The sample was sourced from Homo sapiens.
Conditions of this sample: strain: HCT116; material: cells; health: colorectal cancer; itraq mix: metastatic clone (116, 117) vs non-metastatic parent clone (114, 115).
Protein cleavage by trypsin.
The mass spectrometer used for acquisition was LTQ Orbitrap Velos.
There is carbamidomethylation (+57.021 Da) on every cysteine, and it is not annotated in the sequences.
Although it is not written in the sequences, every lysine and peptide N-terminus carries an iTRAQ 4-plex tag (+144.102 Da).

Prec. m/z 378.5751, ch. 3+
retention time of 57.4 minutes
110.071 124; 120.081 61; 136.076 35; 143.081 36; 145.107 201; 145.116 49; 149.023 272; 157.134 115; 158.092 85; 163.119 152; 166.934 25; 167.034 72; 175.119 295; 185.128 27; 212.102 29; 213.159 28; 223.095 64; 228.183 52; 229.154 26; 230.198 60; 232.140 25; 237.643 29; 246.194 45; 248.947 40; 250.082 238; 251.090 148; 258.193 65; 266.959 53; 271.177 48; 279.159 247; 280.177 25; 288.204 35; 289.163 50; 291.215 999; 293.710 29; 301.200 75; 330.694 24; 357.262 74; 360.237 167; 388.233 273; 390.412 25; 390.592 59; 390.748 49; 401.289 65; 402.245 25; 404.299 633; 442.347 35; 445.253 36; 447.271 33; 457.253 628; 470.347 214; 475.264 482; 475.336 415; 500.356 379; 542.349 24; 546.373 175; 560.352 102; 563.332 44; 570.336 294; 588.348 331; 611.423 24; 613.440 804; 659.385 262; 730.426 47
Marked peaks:
291.22: y1 +K
404.30: y2 +L
475.34: y3 +A
546.37: y4 +A
232.14: b1 +S
289.16: b2 +G
388.23: b3 +V
475.26: b4 +S
588.35: b5 +L
659.39: b6 +A
730.43: b7 +A
457.25: b4-H2O
570.34: b5-H2O
360.24: a3
447.27: a4
560.35: a5
143.08: int AA
157.13: int LA-CO
185.13: int LA
145.11: tag ion
Candidate: SGVSLAALK
ID confidence: almost certain
Chemical formula: C45[13C]6H92N12[15N]2O14
Monoisotopic mass: 1132.7059 Da
Error: -2.2 ppm
Matched intensity: 55%
Order not fixed by the main ion series: none